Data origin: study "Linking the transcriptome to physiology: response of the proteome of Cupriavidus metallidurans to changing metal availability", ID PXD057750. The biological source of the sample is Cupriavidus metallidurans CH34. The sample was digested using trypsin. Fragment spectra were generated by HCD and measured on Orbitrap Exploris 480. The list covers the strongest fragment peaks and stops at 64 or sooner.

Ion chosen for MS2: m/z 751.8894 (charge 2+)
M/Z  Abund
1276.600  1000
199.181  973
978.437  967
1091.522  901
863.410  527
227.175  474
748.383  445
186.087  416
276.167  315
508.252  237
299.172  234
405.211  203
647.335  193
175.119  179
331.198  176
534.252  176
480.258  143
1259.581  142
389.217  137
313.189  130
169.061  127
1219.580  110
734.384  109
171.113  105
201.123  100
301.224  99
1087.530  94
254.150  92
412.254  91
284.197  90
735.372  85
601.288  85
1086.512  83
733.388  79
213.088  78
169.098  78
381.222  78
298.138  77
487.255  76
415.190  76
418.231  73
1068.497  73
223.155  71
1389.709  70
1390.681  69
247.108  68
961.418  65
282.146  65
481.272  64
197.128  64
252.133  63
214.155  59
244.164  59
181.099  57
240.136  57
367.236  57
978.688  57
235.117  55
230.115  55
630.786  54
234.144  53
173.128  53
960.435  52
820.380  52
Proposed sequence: LLGQLDDTLEETR (confident, 99%)
Formula: C63H107N17O25 | Monoisotopic mass: 1501.7624 Da | Intensity explained: 69% | Bonds covered: 11 of 12 | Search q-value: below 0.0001 | From protein: DNA-binding transcriptional regulator (LysR-family) (Rmet_0528, Q1LR12) | Location: 73-85 | Protein's organism: Cupriavidus metallidurans | Measured neutral mass: 1501.764 Da
Labelled peaks:
175.119,y1
276.167,y2
405.211,y3
534.252,y4
647.335,y5
748.383,y6
863.410,y7
978.437,y8
1091.522,y9
1219.580,y10
1276.600,y11
227.175,b2
284.197,b3
412.254,b4
960.435,y8-H2O
961.418,y8-NH3
601.288,y10-H2O^2
1259.581,y11-NH3
199.181,a2
171.113,int. LG
186.087,int. GQ
299.172,int. LGQ